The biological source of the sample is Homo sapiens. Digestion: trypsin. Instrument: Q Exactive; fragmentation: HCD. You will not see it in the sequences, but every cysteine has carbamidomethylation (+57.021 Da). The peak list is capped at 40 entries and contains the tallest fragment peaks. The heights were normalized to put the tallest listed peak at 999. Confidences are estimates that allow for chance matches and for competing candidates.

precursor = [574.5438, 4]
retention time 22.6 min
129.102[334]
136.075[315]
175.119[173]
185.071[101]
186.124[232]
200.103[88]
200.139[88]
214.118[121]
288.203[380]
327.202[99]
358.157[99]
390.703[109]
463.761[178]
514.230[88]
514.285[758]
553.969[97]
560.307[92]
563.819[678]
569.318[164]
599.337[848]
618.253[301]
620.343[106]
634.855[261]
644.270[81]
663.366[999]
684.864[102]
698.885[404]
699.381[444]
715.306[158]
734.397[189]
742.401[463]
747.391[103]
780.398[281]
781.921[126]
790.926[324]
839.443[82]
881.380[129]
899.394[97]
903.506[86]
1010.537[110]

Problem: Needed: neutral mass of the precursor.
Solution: Neutral mass = 4 × (m/z − 1.00728) = 2294.146 Da.

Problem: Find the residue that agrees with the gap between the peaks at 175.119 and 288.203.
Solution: The interval measures 113.084 and matches leucine or isoleucine (L/I), residue mass 113.084.

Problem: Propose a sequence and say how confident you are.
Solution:
#1 AKECEPPSAGAAVTARPGQEIR 99%

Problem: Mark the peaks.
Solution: 175.119 y1 | 200.103 internal AGA | 200.139 b2 | 288.203 y2 | 358.157 b6²⁺ | 463.761 y8²⁺ | 514.230 b10²⁺ | 514.285 y9²⁺ | 563.819 y10²⁺ | 599.337 y11²⁺ | 618.253 b5 | 634.855 y12²⁺ | 663.366 y13²⁺ | 698.885 y14²⁺ | 699.381 y6 | 715.306 b6 | 742.401 y15²⁺ | 781.921 y16-H2O²⁺ | 790.926 y16²⁺ | 881.380 b8-H2O | 899.394 b8 | 1010.537 y9-NH3

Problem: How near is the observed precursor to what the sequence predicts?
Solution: Expected m/z 574.5432; deviation +1.0 ppm.

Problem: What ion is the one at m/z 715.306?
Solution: The peak at m/z 715.306 is the ion b6, which here means the first 6 residues (AKECEP), charge 1+.

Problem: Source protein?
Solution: Endoplasmic reticulum junction formation protein lunapark (LNPK, Q9C0E8), residues 146 to 167.

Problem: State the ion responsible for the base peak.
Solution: Identity of m/z 663.366: y13²⁺ - the last 13 residues (GAAVTARPGQEIR), charge 2+.